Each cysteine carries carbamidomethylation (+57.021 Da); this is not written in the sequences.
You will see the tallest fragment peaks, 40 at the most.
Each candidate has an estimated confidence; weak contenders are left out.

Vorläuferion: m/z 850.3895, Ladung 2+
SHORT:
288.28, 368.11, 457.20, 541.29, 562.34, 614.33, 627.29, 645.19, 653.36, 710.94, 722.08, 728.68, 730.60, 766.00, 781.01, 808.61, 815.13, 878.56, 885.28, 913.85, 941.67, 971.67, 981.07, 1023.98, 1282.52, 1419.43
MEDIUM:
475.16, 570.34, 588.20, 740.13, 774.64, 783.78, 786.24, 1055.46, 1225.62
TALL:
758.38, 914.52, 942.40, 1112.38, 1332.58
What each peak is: 942.40 y9, 758.38 b7, 1112.38 y11, 1332.58 b13, 914.52 b9, 786.24 y7, 588.20 b5, 1225.62 y12, 475.16 b4, 1055.46 y10, 740.13 b7-H2O, 570.34 b5-H2O, 645.19 b6, 885.28 y8, 457.20 b4-H2O, 627.29 b6-H2O, 368.11 y3, 614.33 y5
Best match: DTEELGIGVGDFVSFD
Chance of being right: 99%
Modified residues: none
Formula: C75H110N16O29
Matched intensity: 79%
Bond coverage: 8 of 15
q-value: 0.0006
Cleavage: one end was not made by the enzyme

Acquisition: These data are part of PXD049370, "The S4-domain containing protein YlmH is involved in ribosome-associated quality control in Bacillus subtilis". Sampled organism(s): Bacillus subtilis subsp. subtilis str. 168. Experimental condition: strain: 168; material: cells; medium: LB; extract: anti-FLAG affinity pull-down, in-gel tryptic digest. Digestion enzyme: trypsin. Spectra were acquired on Q Exactive Plus. Fragment m/z values are accurate only to about 0.5.